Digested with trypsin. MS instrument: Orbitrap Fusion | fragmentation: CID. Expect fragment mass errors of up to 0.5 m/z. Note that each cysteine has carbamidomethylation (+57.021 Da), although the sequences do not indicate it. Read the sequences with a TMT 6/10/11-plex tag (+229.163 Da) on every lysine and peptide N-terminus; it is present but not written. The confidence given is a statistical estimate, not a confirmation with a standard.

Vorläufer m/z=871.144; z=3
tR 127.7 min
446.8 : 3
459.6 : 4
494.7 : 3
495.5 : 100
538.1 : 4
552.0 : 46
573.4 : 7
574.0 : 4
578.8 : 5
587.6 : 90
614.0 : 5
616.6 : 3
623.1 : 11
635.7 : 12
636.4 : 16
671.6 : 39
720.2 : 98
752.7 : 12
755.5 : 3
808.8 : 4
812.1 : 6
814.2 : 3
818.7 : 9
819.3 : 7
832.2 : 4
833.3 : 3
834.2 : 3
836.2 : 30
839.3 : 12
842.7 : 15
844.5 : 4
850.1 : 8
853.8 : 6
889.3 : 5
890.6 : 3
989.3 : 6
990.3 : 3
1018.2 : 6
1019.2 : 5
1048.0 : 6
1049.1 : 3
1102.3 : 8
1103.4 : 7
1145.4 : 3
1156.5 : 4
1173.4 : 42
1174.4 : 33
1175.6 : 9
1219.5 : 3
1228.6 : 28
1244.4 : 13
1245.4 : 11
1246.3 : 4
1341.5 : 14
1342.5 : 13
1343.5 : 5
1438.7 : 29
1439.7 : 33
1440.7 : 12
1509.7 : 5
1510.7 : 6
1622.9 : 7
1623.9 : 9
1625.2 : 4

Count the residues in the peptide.
19 residues in total.

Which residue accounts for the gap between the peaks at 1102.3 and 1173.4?
That is a gap of 71.1, so it matches alanine (A) (residue mass 71.0).

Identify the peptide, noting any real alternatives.
ASEKDIAPPPEECLQLLSR, probability 99%

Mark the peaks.
889.3 -> y7; 1018.2 -> y8; 1244.4 -> y10; 623.1 -> y10++; 1341.5 -> y11; 671.6 -> y11++; 1438.7 -> y12; 720.2 -> y12++; 1509.7 -> y13; 755.5 -> y13++; 812.1 -> y14++; 1048.0 -> y16++; 495.5 -> b5++; 1102.3 -> b6; 552.0 -> b6++; 1173.4 -> b7; 587.6 -> b7++; 635.7 -> b8++; 1103.4 -> b6 13C; 1174.4 -> b7 13C; 1245.4 -> y10 13C; 1342.5 -> y11 13C; 1510.7 -> y13 13C